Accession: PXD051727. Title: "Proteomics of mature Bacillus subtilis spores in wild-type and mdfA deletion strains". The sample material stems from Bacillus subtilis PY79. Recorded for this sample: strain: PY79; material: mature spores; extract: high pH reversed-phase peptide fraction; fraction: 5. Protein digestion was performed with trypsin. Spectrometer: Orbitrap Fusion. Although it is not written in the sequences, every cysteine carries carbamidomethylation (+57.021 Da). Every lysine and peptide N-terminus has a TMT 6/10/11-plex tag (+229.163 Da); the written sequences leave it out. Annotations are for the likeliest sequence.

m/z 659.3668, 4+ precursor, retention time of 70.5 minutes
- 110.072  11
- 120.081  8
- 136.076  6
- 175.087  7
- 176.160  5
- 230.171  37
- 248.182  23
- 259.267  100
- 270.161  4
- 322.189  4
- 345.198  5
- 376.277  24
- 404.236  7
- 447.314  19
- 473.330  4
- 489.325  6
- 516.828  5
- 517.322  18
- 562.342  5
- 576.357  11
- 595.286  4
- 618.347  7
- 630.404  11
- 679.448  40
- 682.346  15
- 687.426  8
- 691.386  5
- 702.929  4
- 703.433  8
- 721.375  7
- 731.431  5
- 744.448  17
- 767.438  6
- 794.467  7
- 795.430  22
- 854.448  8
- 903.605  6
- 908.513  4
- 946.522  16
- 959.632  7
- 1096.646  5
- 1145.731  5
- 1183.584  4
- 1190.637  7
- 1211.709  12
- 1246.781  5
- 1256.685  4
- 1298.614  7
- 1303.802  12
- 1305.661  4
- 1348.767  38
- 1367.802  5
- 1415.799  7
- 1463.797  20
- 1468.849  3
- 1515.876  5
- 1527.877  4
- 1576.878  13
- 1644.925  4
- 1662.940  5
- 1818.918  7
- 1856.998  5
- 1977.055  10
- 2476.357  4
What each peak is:
- y1, 376.277
- y5, 1096.646
- y8, 1367.802
- y9, 1468.849
- b4, 682.346
- b5, 795.430
- b6, 908.513
- y4-CH4SO, 903.605
- y6-CH4SO, 1145.731
- y7-CH4SO, 1246.781
- y8-CH4SO, 1303.802
- y11-CH4SO, 1662.940
- b4-CH4SO, 618.347
- b5-CH4SO, 731.431
- a5, 767.438
- imm F, 120.081
- intact tag, 230.171
Peptide: M[Oxidation]FTGIIEETGTIESM[Oxidation]KK, probable
PTMs: oxidation on M1 and oxidation on M15
Elemental formula: C107[13C]12H199N22[15N]3O36S2
Calculated monoisotopic mass: 2633.4265 Da
Bonds covered: 7 of 16
Source protein: Riboflavin synthase (ribE, P16440)
Organism: Bacillus subtilis
Order taken from the database: M1-G4, G10-I12, E13-K16
Another precursor seems to contribute: FTQDTVFDDFRK/3 at m/z 659.69, with y3 679.448, b4 721.375, b8 1183.584, y8 1256.685, b9 1298.614